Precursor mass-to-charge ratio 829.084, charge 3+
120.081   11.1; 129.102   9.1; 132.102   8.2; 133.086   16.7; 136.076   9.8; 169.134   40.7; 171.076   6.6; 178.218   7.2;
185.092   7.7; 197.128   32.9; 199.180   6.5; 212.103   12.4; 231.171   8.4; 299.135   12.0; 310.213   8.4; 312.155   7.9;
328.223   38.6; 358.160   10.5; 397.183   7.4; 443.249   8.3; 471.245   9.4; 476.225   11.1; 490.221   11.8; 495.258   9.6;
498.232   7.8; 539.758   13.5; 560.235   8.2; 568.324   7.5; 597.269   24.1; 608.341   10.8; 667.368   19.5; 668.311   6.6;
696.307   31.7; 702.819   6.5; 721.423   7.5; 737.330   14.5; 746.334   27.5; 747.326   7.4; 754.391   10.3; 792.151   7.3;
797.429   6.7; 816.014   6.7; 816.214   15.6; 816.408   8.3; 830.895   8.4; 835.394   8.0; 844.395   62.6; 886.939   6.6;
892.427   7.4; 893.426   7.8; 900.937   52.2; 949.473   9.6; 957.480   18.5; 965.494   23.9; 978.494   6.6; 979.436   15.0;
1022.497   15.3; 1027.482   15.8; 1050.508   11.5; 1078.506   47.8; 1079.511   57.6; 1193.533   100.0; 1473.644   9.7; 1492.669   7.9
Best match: GSHREEPWVDPNSPVLLEDPVL
Chance of being right: 99%
Theoretical neutral mass: 2484.2285 Da
Matched intensity: 75%
Precursor neutral mass: 2484.230 Da
Ions assigned: 132.102 y1, 169.134 int(PV-CO), 185.092 int(SP), 197.128 int(PV), 212.103 int(PN), 231.171 y2, 299.135 int(PNS), 310.213 y3-H2O, 312.155 int(VDP), 328.223 y3, 358.160 int(LED), 397.183 b7++, 443.249 y4, 471.245 int(LLED), 490.221 b8++, 495.258 int(PNSPV), 498.232 int(PWVD), 539.758 b9++, 597.269 b10++, 608.341 int(PNSPVL), 667.368 y6-H2O, 668.311 a6, 696.307 b6, 702.819 b12++, 737.330 b13-H2O++, 746.334 b13++, 835.394 b15-H2O++, 844.395 b15++, 892.427 b16-NH3++, 900.937 b16++, 957.480 b17++, 979.436 b8, 1050.508 a9, 1078.506 b9, 1079.511 b19++, 1193.533 b10, 1473.644 b13-H2O

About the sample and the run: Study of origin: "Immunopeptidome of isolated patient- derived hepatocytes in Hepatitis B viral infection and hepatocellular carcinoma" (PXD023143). Sample organism: Homo sapiens. Sample conditions: extract: HLA-I bound peptides (immunoprecipitation). Prep note: protease digestion skipped. Instrument: Orbitrap Fusion Lumos; fragmentation: HCD.